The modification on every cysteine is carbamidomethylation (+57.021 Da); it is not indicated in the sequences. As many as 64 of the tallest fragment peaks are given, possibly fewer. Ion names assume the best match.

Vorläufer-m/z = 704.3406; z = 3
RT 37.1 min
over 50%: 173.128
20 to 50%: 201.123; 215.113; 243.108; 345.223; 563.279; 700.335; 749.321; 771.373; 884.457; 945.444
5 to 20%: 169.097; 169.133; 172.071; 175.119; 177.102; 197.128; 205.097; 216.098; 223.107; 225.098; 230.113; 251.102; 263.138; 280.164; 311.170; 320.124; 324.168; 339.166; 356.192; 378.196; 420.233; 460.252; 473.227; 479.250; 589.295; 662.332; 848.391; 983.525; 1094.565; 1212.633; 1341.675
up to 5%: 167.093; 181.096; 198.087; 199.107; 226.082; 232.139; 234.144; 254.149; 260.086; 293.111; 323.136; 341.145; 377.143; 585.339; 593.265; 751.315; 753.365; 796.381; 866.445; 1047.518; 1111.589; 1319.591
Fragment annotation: 234.144: y2+ +SK, 378.196: y4+ +GS, 563.279: y6+ +GQ, 700.335: y7+ +H, 771.373: y8+ +A, 884.457: y9+ +I, 983.525: y10+ +V, 1111.589: y11+ +Q, 1212.633: y12+ +T, 1341.675: y13+ +E, 796.381: y15++ +SY, 201.123: b2+ +SL, 753.365: y8-H2O+, 866.445: y9-H2O+, 1094.565: y11-NH3+, 662.332: y13-H2O++, 173.128: a2+, 177.102: int FG-CO, 205.097: int FG, 223.107: int SY-CO, 230.113: int TQ, 243.108: int GQG, 251.102: int SY, 260.086: int GDS, 293.111: int YE, 320.124: int FGD
Possible identities:
#1 SLFGDSYETQVIAHGQGSSK, 0.99
Mods: none
Precursor error: +1.5 ppm
Bond coverage: 12 of 19
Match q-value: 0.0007
Observed mass: 2110.000 Da
Order taken from the database: S1-L2, F3-D5, S6-Y7, G15-Q16, G17-S18, S19-K20

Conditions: Digestion protease: trypsin. Fragmentation was carried out by HCD.